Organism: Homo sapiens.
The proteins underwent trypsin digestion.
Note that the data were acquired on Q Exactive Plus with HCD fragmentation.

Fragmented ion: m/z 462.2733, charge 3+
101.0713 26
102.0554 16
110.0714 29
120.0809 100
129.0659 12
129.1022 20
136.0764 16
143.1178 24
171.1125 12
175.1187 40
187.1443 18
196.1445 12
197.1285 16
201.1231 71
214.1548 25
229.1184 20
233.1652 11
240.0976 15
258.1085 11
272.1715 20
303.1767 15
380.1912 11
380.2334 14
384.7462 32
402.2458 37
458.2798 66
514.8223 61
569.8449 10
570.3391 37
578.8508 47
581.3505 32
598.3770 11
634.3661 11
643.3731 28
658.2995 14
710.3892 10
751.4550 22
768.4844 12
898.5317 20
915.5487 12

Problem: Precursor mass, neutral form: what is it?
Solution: From (m/z − 1.00728) × 3 we get 1383.798 Da.

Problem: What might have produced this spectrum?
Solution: VEQLFGLGLRPR
Chance of being right: 99%

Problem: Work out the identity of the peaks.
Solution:
- imm. Q, 101.0713
- imm. E, 102.0554
- imm. F, 120.0809
- GL-CO internal, 143.1178
- GL internal, 171.1125
- y1, 175.1187
- a2, 201.1231
- b2, 229.1184
- EQ-H2O internal, 240.0976
- EQ internal, 258.1085
- y2, 272.1715
- y7^2, 384.7462
- y8^2, 458.2798
- y9^2, 514.8223
- y10-NH3^2, 570.3391
- y10^2, 578.8508
- y5-NH3, 581.3505
- y5, 598.3770
- y11-H2O^2, 634.3661
- y11^2, 643.3731
- y7-NH3, 751.4550
- y7, 768.4844
- y8-NH3, 898.5317
- y8, 915.5487